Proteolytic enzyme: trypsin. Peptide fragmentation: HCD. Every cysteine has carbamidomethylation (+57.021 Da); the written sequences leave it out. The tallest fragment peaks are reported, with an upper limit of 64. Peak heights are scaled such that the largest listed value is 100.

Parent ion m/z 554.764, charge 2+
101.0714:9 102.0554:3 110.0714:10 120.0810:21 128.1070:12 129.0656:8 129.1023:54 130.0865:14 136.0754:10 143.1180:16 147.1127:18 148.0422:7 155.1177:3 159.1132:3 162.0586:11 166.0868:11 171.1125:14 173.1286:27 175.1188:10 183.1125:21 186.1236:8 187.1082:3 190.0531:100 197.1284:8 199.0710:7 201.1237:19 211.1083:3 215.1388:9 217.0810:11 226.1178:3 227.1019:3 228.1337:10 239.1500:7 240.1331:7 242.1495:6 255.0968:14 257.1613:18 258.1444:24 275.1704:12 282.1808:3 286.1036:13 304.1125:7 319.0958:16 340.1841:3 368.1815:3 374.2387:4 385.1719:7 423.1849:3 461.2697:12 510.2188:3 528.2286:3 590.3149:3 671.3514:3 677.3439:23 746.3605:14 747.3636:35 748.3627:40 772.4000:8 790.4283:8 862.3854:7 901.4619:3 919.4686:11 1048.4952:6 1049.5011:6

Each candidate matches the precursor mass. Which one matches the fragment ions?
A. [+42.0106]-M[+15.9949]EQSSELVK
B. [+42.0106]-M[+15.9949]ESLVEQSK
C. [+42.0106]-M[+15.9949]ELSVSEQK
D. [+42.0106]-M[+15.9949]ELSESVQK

[+42.0106]-M[+15.9949]ELSESVQK, listed as D.

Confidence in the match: 99%
Interpreted peaks:
mz,ion
101.0714,immonium Q
102.0554,immonium E
129.1023,y1-H2O
130.0865,y1-NH3
147.1127,y1
162.0586,a1
190.0531,b1
255.0968,b2-CH4SO
257.1613,y2-H2O
258.1444,y2-NH3
275.1704,y2
286.1036,int(SES-H2O)
304.1125,int(SES)
319.0958,b2
368.1815,b3-CH4SO
374.2387,y3
461.2697,y4
590.3149,y5
677.3439,y6
790.4283,y7
901.4619,y8-H2O
919.4686,y8